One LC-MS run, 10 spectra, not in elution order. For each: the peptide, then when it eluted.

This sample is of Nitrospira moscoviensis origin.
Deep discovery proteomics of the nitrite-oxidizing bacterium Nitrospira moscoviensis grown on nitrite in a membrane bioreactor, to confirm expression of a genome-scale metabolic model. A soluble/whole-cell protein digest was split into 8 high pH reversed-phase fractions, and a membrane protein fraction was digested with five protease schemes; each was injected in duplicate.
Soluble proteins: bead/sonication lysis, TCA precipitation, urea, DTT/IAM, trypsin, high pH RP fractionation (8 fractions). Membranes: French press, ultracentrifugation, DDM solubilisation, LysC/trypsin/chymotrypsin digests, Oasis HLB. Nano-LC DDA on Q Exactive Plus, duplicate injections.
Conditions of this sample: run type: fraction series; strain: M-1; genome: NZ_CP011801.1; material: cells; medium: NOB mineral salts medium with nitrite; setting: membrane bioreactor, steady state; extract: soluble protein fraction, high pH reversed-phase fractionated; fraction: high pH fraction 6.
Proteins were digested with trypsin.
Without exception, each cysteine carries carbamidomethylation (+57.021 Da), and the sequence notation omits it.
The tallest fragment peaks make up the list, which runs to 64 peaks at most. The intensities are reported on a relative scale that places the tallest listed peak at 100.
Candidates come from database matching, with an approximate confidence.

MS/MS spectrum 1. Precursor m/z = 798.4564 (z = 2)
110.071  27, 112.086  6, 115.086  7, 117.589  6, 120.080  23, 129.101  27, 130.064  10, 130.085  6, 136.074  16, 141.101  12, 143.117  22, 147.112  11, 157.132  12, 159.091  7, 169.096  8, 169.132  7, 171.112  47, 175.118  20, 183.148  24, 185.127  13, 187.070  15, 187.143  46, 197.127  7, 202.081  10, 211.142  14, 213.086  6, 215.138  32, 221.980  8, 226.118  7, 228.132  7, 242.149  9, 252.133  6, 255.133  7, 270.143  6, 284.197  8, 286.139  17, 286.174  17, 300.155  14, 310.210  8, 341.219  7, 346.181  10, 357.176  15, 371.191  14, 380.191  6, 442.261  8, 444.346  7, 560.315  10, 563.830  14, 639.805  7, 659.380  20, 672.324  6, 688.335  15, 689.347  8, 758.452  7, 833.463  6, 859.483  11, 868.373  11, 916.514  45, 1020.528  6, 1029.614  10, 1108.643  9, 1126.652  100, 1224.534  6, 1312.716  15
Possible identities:
1. VALGEPIGTVVTLGNR - almost certain
Matched peaks: 175.118: y1 +R | 346.181: y3 +GN | 560.315: y5 +TL | 659.380: y6 +V | 758.452: y7 +V | 859.483: y8 +T | 916.514: y9 +G | 1029.614: y10 +I | 1126.652: y11 +P | 563.830: y11(2+) | 1312.716: y13 +GE | 171.112: b2 +VA | 284.197: b3 +L | 341.219: b4 +G | 1108.643: y11-H2O | 143.117: a2 | 242.149: int. ALG | 300.155: int. LGE | 371.191: int. ALGE | 112.086: immonium R-NH3
Recorded at 73.3 min

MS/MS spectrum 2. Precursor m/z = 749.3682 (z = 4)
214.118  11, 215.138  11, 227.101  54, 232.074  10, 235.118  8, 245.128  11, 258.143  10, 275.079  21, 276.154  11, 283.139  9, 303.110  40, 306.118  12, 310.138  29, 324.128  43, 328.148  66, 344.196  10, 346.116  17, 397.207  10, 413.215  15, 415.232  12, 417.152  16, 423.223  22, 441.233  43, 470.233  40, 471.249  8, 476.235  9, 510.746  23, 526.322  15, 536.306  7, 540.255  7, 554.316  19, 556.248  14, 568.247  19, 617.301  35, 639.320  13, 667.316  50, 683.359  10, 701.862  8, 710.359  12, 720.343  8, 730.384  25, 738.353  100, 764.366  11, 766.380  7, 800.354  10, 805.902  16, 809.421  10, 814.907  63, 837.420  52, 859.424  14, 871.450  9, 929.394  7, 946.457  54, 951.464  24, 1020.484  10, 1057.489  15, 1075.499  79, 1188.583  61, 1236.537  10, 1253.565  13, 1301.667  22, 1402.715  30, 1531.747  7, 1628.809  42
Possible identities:
1. ADHPFVAVNCAAIPETLIESELFGHEK - almost certain
Matched peaks: 276.154: y2 +EK | 413.215: y3 +H | 470.233: y4 +G | 617.301: y5 +F | 730.384: y6 +L | 859.424: y7 +E | 946.457: y8 +S | 1075.499: y9 +E | 1188.583: y10 +I | 1301.667: y11 +L | 1402.715: y12 +T | 701.862: y12(2+) | 1531.747: y13 +E | 766.380: y13(2+) | 1628.809: y14 +P | 814.907: y14(2+) | 871.450: y15(2+) +I | 324.128: b3 +ADH | 568.247: b5 +PF | 667.316: b6 +V | 738.353: b7 +A | 837.420: b8 +V | 951.464: b9 +N | 476.235: b9(2+) | 556.248: b10(2+) +C | 1253.565: b12 +AA | 258.143: y2-H2O | 1057.489: y9-H2O | 805.902: y14-H2O(2+) | 306.118: b3-H2O | 720.343: b7-H2O | 1236.537: b12-NH3 | 540.255: a5 | 639.320: a6 | 710.359: a7 | 809.421: a8 | 214.118: int. VN | 215.138: int. TL | 227.101: int. PE | 232.074: int. CA | 235.118: int. HP | 245.128: int. PF | 275.079: int. NC | 303.110: int. CAA | 310.138: int. PET-H2O | 328.148: int. PET | 344.196: int. PFV | 346.116: int. NCA | 415.232: int. PFVA | 417.152: int. NCAA | 441.233: int. IPET | 554.316: int. PETLI | 683.359: int. PETLIE
Recorded at 97.1 min

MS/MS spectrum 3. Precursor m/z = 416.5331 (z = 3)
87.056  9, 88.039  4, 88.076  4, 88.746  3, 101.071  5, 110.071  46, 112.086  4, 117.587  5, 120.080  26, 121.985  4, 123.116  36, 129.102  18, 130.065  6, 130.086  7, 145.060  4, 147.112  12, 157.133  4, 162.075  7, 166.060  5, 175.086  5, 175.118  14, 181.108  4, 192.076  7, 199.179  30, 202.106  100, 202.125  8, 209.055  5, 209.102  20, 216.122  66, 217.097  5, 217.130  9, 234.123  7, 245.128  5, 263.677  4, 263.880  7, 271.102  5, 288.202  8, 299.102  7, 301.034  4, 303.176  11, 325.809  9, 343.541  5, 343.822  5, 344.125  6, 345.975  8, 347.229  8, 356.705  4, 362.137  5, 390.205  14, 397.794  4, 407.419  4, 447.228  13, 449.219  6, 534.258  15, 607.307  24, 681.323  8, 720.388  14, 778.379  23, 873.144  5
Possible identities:
1. NFAHPFSGSGAR - almost certain
Matched peaks: 175.118: y1 +R | 303.176: y3 +GA | 390.205: y4 +S | 447.228: y5 +G | 534.258: y6 +S | 681.323: y7 +F | 778.379: y8 +P | 449.219: y9-H2O(2+) | 87.056: a1 | 234.123: a2 | 110.071: immonium H | 112.086: immonium R-NH3 | 120.080: immonium F
Recorded at 26.2 min

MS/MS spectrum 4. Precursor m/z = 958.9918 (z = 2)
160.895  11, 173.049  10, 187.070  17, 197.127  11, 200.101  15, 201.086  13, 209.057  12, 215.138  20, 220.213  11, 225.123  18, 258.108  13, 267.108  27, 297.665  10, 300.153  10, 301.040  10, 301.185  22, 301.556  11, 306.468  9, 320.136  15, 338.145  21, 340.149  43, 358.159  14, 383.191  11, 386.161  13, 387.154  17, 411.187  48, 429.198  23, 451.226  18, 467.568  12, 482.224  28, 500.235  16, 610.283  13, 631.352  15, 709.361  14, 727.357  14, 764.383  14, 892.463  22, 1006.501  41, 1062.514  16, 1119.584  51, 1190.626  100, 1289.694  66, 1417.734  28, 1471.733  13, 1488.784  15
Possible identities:
1. ELDAAQVALNNFSSRPGK - almost certain
Matched peaks: 301.185: y3 +PGK | 631.352: y6 +SSR | 892.463: y8 +NF | 1006.501: y9 +N | 1119.584: y10 +L | 1190.626: y11 +A | 1289.694: y12 +V | 1417.734: y13 +Q | 1488.784: y14 +A | 358.159: b3 +ELD | 429.198: b4 +A | 500.235: b5 +A | 727.357: b7 +QV | 225.123: b2-H2O | 340.149: b3-H2O | 411.187: b4-H2O | 482.224: b5-H2O | 610.283: b6-H2O | 709.361: b7-H2O | 215.138: a2 | 187.070: int. DA | 200.101: int. AQ | 258.108: int. DAA | 300.153: int. LDA
Recorded at 62.3 min

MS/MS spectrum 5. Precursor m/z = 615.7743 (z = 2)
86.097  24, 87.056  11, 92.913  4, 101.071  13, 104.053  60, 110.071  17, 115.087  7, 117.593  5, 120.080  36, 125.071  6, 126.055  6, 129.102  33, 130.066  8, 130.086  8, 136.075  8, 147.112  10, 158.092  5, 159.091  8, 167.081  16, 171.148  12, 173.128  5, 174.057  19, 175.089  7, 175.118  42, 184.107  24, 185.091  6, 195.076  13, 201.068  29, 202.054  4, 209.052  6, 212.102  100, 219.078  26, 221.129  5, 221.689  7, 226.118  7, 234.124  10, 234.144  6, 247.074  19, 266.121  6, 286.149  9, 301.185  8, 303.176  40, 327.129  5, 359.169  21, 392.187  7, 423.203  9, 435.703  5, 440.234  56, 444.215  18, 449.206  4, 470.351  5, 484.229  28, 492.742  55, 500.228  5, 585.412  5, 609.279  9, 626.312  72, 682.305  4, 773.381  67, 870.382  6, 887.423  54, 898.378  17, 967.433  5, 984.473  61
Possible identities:
1. MDPNFWHQR - almost certain
Matched peaks: 175.118: y1 +R | 303.176: y2 +Q | 440.234: y3 +H | 626.312: y4 +W | 773.381: y5 +F | 887.423: y6 +N | 444.215: y6(2+) | 984.473: y7 +P | 492.742: y7(2+) | 247.074: b2 +MD | 158.092: y1-NH3 | 286.149: y2-NH3 | 423.203: y3-NH3 | 435.703: y6-NH3(2+) | 484.229: y7-NH3(2+) | 219.078: a2 | 184.107: int. PN-CO | 212.102: int. PN | 266.121: int. HQ | 327.129: int. DPN | 359.169: int. PNF | 682.305: int. PNFWH | 87.056: immonium N | 101.071: immonium Q | 104.053: immonium M | 110.071: immonium H | 120.080: immonium F | 159.091: immonium W
Recorded at 42.8 min

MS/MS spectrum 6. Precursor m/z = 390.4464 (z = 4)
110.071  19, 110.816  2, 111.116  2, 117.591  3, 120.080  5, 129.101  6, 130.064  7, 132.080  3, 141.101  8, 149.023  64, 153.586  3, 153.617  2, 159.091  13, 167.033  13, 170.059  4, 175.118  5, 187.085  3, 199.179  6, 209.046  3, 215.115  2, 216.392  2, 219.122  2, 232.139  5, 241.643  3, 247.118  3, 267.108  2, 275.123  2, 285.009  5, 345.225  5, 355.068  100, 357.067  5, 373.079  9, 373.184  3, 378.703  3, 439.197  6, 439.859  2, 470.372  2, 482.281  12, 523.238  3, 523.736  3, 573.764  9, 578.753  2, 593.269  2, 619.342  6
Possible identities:
1. ILWTCEHHHLGR - almost certain
Matched peaks: 175.118: y1 +R | 232.139: y2 +G | 345.225: y3 +L | 482.281: y4 +H | 241.643: y4(2+) | 619.342: y5 +H | 378.703: y6(2+) +H | 523.238: y8(2+) +CE | 573.764: y9(2+) +T | 215.115: y2-NH3 | 199.179: a2 | 110.071: immonium H | 159.091: immonium W | 523.736: y8(2+) M+1
Recorded at 29.7 min

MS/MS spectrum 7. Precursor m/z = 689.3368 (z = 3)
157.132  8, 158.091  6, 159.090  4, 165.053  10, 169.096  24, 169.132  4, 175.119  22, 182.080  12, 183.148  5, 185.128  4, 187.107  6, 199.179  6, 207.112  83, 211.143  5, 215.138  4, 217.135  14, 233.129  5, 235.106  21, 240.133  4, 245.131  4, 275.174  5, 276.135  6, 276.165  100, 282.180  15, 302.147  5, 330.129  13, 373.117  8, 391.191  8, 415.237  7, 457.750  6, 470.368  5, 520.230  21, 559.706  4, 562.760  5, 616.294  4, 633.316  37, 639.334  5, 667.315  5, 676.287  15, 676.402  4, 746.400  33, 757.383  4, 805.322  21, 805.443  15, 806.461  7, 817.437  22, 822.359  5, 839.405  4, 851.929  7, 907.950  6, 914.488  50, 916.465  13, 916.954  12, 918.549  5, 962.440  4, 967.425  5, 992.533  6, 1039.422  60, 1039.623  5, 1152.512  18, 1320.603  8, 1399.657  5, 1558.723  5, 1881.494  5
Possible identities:
1. SFEFRPCDLPALLEDTR - almost certain
Matched peaks: 175.119: y1 +R | 276.165: y2 +T | 391.191: y3 +D | 520.230: y4 +E | 633.316: y5 +L | 746.400: y6 +L | 817.437: y7 +A | 914.488: y8 +P | 457.750: y8(2+) | 851.929: y14(2+) | 235.106: b2 +SF | 667.315: b5 +EFR | 1039.422: b8 +PCD | 1152.512: b9 +L | 1320.603: b11 +PA | 158.091: y1-NH3 | 616.294: y5-NH3 | 207.112: a2 | 157.132: int. AL-CO | 169.096: int. PA | 183.148: int. LP-CO | 185.128: int. AL | 211.143: int. LP | 282.180: int. LPA | 373.117: int. PCD | 639.334: int. PALLED
Recorded at 94.5 min

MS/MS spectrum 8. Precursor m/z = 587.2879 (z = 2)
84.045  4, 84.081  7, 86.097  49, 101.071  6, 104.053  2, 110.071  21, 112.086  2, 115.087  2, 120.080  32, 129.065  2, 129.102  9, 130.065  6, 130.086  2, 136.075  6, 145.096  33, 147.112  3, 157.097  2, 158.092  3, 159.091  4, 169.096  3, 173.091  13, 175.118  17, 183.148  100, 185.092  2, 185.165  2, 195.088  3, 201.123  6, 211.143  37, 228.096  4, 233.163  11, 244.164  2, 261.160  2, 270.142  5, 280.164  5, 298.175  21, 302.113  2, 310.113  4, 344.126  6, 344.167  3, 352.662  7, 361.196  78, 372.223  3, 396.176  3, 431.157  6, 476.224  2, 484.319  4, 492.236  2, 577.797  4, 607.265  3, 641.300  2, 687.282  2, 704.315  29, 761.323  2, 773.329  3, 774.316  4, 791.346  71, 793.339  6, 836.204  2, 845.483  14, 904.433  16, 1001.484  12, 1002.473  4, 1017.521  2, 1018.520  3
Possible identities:
1. TAPISPMDWR - almost certain
Matched peaks: 175.118: y1 +R | 361.196: y2 +W | 476.224: y3 +D | 607.265: y4 +M | 704.315: y5 +P | 352.662: y5(2+) | 791.346: y6 +S | 396.176: y6(2+) | 904.433: y7 +I | 1001.484: y8 +P | 173.091: b2 +TA | 270.142: b3 +P | 158.092: y1-NH3 | 344.167: y2-NH3 | 774.316: y6-NH3 | 492.236: y8-H2O(2+) | 145.096: a2 | 157.097: int. SP-CO | 169.096: int. AP | 183.148: int. PI-CO | 185.092: int. SP | 201.123: int. IS | 211.143: int. PI | 280.164: int. PIS-H2O | 298.175: int. PIS | 302.113: int. DW | 344.126: int. PMD | 431.157: int. SPMD | 86.097: immonium L/I | 104.053: immonium M | 112.086: immonium R-NH3 | 159.091: immonium W
Recorded at 57.8 min

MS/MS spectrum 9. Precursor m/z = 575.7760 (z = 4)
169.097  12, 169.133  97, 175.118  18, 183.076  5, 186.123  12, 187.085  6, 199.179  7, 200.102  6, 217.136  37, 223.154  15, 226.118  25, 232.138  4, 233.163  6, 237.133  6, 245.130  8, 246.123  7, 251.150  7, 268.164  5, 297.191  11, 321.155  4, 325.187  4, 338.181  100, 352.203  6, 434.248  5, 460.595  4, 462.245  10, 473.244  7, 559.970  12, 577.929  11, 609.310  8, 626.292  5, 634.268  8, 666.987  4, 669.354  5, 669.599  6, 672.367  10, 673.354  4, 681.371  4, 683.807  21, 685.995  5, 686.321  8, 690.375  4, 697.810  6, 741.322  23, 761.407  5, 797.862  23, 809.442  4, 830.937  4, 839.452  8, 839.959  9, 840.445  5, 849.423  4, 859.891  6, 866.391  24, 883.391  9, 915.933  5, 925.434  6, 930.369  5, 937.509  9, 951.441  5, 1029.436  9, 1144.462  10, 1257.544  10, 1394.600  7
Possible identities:
1. LMGPAVHIDVSGPCAADRDYR - almost certain
Matched peaks: 175.118: y1 +R | 338.181: y2 +Y | 609.310: y4 +RD | 634.268: y11(2+) | 683.807: y12(2+) +V | 741.322: y13(2+) +D | 797.862: y14(2+) +I | 866.391: y15(2+) +H | 577.929: y15(3+) | 915.933: y16(2+) +V | 951.441: y17(2+) +A | 666.987: y18(3+) +P | 685.995: y19(3+) +G | 245.130: b2 +LM | 321.155: y2-NH3 | 217.136: a2 | 169.097: int. PA | 223.154: int. HI-CO | 226.118: int. GPA | 237.133: int. VH | 251.150: int. HI | 268.164: int. PAV | 325.187: int. GPAV
Recorded at 55.4 min

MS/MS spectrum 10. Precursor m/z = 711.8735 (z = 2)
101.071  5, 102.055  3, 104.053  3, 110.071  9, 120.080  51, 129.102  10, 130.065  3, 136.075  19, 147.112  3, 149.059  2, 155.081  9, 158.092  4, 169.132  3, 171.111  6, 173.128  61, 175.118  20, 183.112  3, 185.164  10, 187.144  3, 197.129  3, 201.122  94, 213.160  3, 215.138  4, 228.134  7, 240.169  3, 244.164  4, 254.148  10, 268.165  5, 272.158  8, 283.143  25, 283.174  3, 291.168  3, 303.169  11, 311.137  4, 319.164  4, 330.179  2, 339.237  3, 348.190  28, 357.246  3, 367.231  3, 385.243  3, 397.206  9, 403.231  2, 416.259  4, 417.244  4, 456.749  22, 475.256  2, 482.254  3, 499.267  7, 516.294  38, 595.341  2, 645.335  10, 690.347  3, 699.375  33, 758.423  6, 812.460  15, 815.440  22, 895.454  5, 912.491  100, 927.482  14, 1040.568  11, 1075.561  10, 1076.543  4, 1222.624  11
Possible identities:
1. TVFYPGIEPMLR - almost certain
Matched peaks: 175.118: y1 +R | 516.294: y4 +PML | 645.335: y5 +E | 758.423: y6 +I | 815.440: y7 +G | 912.491: y8 +P | 456.749: y8(2+) | 1075.561: y9 +Y | 1222.624: y10 +F | 201.122: b2 +TV | 348.190: b3 +F | 158.092: y1-NH3 | 499.267: y4-NH3 | 183.112: b2-H2O | 330.179: b3-H2O | 173.128: a2 | 155.081: int. PG | 171.111: int. GI | 268.165: int. PGI | 283.143: int. FY-CO | 311.137: int. FY | 397.206: int. PGIE | 102.055: immonium E | 104.053: immonium M | 120.080: immonium F | 136.075: immonium Y
Recorded at 77.0 min